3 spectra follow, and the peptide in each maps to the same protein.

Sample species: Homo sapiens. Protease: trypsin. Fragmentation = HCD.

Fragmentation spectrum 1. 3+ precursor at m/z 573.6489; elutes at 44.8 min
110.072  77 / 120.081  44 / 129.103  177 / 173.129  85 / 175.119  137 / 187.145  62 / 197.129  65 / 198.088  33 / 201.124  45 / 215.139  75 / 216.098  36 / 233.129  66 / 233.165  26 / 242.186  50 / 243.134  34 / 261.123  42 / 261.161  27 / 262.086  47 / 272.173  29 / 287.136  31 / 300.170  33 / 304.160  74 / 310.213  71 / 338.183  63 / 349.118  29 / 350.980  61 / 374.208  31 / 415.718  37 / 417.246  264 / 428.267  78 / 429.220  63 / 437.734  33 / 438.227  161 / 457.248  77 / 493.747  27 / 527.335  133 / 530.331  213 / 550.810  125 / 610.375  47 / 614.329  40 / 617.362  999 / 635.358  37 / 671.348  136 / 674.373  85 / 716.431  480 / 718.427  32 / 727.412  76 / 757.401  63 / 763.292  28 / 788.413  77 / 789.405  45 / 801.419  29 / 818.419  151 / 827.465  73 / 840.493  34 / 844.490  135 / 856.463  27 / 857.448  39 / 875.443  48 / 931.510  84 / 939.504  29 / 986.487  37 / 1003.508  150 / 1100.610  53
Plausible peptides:
  KLWVM[Oxidation]NSQVSLIER [0.99]
Ion assignments: y1 +R 175.119, y2 +E 304.160, y3 +I 417.246, y4 +L 530.331, y5 +S 617.362, y6 +V 716.431, y7 +Q 844.490, b2 +KL 242.186, b3 +W 428.267, b4 +V 527.335, b5 +M[Oxidation] 674.373, b6 +N 788.413, b7 +S 875.443, b7 2+ 438.227, b8 +Q 1003.508, y2-NH3 287.136, y7-NH3 827.465, b5-CH4SO 610.375, b7-H2O 2+ 429.220, b8-CH4SO 939.504, b8-NH3 986.487, b8-NH3 2+ 493.747, internal SL-CO 173.129, internal SQ-H2O 198.088, internal SL 201.124, internal IE-CO 215.139, internal SQ 216.098, internal IE 243.134, internal M[Oxidation]N 262.086, internal LW 300.170, internal M[Oxidation]NS 349.118

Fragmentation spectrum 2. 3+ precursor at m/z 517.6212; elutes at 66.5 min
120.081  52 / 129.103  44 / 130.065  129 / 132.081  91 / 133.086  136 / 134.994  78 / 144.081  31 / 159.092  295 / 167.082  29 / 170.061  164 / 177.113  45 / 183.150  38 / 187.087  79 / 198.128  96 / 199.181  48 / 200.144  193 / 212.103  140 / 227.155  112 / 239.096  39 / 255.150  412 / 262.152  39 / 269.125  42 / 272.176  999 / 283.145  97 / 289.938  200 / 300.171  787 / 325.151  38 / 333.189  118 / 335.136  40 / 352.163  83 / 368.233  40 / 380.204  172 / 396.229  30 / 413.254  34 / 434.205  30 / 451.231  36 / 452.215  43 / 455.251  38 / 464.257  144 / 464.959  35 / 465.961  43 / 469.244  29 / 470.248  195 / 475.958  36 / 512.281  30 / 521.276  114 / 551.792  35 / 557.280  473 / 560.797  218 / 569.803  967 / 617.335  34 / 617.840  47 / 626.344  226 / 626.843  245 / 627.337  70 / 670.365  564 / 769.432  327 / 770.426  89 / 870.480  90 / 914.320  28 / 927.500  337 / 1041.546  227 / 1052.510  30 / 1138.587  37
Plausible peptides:
  WLLPNGTVLSHASR [0.99]
Ion assignments: y2 +SR 262.152, y3 +A 333.189, y4 +H 470.248, y5 +S 557.280, y6 +L 670.365, y7 +V 769.432, y8 +T 870.480, y9 +G 927.500, y9 2+ 464.257, y10 +N 1041.546, y10 2+ 521.276, y11 2+ +P 569.803, y11 3+ 380.204, y12 2+ +L 626.344, b2 +WL 300.171, b3 +L 413.254, y9-H2O 2+ 455.251, y11-H2O 2+ 560.797, y12-H2O 2+ 617.335, a2 272.176, internal PN 212.103, internal PNG 269.125, internal PNGTV 469.244, imm W 159.092, y12-H2O 2+ iso1 617.840, y12 2+ iso1 626.843

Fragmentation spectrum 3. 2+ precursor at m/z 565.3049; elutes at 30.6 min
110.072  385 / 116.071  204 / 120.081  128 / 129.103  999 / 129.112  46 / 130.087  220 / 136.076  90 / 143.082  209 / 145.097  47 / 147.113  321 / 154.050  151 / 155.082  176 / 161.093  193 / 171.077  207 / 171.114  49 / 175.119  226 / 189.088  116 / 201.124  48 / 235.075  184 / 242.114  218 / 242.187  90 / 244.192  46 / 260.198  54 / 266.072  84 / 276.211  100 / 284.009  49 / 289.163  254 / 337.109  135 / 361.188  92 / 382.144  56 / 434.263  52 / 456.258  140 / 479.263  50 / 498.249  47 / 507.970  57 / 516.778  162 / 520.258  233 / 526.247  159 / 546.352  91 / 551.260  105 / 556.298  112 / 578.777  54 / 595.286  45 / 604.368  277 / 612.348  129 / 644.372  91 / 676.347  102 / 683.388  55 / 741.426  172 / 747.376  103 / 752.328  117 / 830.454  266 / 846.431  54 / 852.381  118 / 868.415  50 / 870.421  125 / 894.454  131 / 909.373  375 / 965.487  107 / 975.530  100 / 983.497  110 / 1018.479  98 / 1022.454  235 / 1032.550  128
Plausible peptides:
  PGSFHGLSSLK [0.99]
Ion assignments: y1 +K 147.113, y2 +L 260.198, y4 +SS 434.263, y6 +GL 604.368, y7 +H 741.426, y9 +SF 975.530, y10 +G 1032.550, y10 2+ 516.778, b2 +PG 155.082, b3 +S 242.114, b5 +FH 526.247, b9 870.421, b10 +L 983.497, y1-H2O 129.103, y1-NH3 130.087, y2-H2O 242.187, y9-H2O 2+ 479.263, b10-H2O 965.487, a5 498.249, precursor-H2O 2+ 556.298, imm H 110.072, imm F 120.081

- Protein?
  Leucine-rich repeat-containing protein 4 (LRRC4, Q9HBW1).

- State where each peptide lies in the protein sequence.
  PGSFHGLSSLK (235-245), KLWVMNSQVSLIER (246-259), WLLPNGTVLSHASR (384-397).

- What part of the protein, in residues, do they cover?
  6% of the sequence (39 out of 653 residues).